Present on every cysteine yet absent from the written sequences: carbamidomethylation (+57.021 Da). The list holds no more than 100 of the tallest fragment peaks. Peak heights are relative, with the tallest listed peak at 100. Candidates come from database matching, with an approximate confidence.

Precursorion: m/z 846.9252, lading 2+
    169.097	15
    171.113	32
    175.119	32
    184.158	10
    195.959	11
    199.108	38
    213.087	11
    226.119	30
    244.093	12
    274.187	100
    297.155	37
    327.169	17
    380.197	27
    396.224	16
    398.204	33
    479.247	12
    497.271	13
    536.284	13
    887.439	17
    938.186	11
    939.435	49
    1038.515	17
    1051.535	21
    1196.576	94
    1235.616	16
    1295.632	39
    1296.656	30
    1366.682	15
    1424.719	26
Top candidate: TPAGAVGTVGTFNMDVR (99%)
Elemental formula: C72H117N21O24S
Calculated mass: 1691.8301 Da
Precursor error: +3.4 ppm
Matched intensity: 78%
Cleavages seen: 8 of 16
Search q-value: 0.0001
Protein: GTP cyclohydrolase FolE2 2 (folE2-2, Q1LK35)
Position in protein: 40-56
Order not shown by the fragments: T1-P2, A3-G4, G7-T8, G10-D15
Marked peaks:
169.097  int(PA)
171.113  a2
175.119  y1
199.108  b2
226.119  int(PAG)
274.187  y2
297.155  int(PAGA)
327.169  b4
380.197  b5-H2O
396.224  int(PAGAV)
398.204  b5
497.271  b6
536.284  b7-H2O
939.435  y8
1038.515  y9
1196.576  y11
1295.632  y12
1366.682  y13

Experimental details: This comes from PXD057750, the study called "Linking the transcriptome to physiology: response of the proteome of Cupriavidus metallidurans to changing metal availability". Organism of origin: Cupriavidus metallidurans CH34. Conditions of this sample: medium: Tris-buffered mineral salt medium with sodium gluconate. Peptides were produced with trypsin as the protease. Run on Orbitrap Exploris 480, fragmented with HCD.